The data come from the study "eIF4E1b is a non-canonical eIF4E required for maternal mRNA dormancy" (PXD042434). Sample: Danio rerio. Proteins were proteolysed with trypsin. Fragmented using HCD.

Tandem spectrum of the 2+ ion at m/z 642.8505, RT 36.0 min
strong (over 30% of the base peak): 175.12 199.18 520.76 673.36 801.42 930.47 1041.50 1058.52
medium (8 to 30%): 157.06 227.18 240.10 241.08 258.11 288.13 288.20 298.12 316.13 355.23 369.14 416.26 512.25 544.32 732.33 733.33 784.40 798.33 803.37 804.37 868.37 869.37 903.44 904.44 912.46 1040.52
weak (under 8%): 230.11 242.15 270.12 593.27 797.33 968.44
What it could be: {"LIQEQEQQIR": "almost certain, 99%"}
PTMs: none
Molecular formula: C54H93N17O19
Theoretical neutral mass: 1283.6834 Da
Backbone bonds with an ion: 8 of 9
Protein match: Unconventional myosin-Va isoform X2 (myo5ab, A0A8M3API9)
Precursor neutral mass: 1283.686 Da
Residues the ladder does not order: none
Peak assignments: 175.12 -> y1, 199.18 -> a2, 227.18 -> b2, 230.11 -> internal-QE-CO, 240.10 -> internal-QE-H2O, 242.15 -> internal-IQ, 258.11 -> internal-QE, 288.20 -> y2, 355.23 -> b3, 416.26 -> y3, 520.76 -> y8-H2O 2+, 544.32 -> y4, 673.36 -> y5, 784.40 -> y6-NH3, 801.42 -> y6, 912.46 -> y7-H2O, 930.47 -> y7, 1040.52 -> y8-H2O, 1041.50 -> y8-NH3, 1058.52 -> y8